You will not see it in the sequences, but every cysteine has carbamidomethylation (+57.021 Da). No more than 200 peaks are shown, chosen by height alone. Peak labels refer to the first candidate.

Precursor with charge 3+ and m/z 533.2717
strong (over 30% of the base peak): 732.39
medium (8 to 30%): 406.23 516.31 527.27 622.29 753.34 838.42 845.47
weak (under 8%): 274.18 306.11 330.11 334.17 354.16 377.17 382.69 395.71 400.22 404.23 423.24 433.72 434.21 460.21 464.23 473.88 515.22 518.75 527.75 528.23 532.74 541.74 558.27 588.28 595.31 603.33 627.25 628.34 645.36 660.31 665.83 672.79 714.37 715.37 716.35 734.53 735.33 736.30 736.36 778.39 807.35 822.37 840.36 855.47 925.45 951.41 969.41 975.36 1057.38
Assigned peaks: 274.18 [y2]; 516.31 [y4]; 645.36 [y5]; 732.39 [y6]; 845.47 [y7]; 423.24 [y7++]; 622.29 [b5]; 753.34 [b6]; 377.17 [b6++]; 433.72 [b7++]; 541.74 [b9++]; 714.37 [y6-H2O]; 715.37 [y6-NH3]; 588.28 [y10-NH3++]; 735.33 [b6-H2O]; 736.30 [b6-NH3]; 527.27 [precursor-H2O+++]
Top candidate: (+26.02)-NKHESMISELEVR
Confidence: moderate, 70%

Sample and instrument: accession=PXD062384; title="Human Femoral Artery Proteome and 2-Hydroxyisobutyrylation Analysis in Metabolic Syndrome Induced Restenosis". The specimen is from Homo sapiens. Protein cleavage by trypsin. Measured on timsTOF Pro. These are deconvoluted peaks, so an ion of higher charge, the precursor included, can appear at its 1+ m/z.